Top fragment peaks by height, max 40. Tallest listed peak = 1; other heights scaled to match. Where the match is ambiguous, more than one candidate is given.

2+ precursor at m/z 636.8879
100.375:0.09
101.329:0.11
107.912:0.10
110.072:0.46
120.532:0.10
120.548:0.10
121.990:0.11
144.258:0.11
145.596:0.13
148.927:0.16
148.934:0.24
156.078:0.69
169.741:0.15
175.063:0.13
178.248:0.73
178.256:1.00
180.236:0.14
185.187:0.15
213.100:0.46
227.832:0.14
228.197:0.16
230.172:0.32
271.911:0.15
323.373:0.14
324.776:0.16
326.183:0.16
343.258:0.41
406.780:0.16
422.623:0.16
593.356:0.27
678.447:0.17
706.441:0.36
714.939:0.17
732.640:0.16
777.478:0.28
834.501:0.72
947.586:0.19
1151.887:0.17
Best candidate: [TMT6plex]-IYSIAGLLGH
Match confidence: almost certain
Mass error: +13.5 ppm | From protein: Mg chelatase, subunit ChlI (Dhaf_3733, B8FRI9) | Specificity: one end was not made by the enzyme | Residues the ladder does not order: Y2-S3
Peak identities: 110.072 = immonium H | 156.078 = y1+ | 213.100 = y2+ | 230.172 = intact tag | 326.183 = y3+ | 343.258 = b1+ | 593.356 = b3+ | 678.447 = a4+ | 706.441 = b4+ | 777.478 = b5+ | 834.501 = b6+ | 947.586 = b7+

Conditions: Sample source (organism): Desulfitobacterium hafniense DCB-2. The digest was prepared with trypsin. Spectra were recorded on Orbitrap Fusion Lumos using HCD fragmentation.